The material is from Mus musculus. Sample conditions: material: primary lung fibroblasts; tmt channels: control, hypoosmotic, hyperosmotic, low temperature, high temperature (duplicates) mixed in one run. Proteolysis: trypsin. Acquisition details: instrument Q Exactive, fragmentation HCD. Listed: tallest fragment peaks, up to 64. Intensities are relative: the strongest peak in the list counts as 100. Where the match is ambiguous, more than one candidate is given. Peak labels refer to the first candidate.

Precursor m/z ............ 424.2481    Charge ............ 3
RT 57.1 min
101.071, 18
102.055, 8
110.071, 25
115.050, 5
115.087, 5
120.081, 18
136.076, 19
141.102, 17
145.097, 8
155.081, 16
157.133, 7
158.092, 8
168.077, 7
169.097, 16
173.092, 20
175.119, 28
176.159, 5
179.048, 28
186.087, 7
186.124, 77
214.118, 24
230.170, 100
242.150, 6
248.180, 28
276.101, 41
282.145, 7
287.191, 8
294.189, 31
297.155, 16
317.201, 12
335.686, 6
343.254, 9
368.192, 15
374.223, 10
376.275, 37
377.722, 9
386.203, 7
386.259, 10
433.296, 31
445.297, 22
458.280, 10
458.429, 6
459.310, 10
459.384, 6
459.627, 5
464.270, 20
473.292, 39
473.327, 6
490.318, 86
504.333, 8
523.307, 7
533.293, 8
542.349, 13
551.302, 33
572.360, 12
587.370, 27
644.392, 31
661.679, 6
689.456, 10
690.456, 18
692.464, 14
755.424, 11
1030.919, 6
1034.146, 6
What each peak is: 376.275 y1 | 433.296 y2 | 490.318 y3 | 587.370 y4 | 294.189 y4(2+) | 644.392 y5 | 214.118 b2 | 386.203 b4 | 473.292 y3-17 | 755.424 y6-17 | 297.155 b3-18 | 368.192 b4-18 | 186.124 a2 | 101.071 Imm-Q | 230.170 cleaved tag
Leading candidate: NVTAIQGPGGK(tmt)
Conf.: 99%
Formula: C52[13C]4H96N15[15N]O17 | Calculated monoisotopic mass: 1269.7244 Da | Mass error: -1.5 ppm | Backbone bonds with an ion: 7 of 10 | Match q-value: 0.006 | Protein: Isocitrate dehydrogenase [NAD] subunit alpha, mitochondrial (Idh3a, Q9D6R2) | Taxon: Mus musculus | Measured neutral mass: 1269.722 Da | Residues the ladder does not order: N1-V2, T3-A4, I5-Q6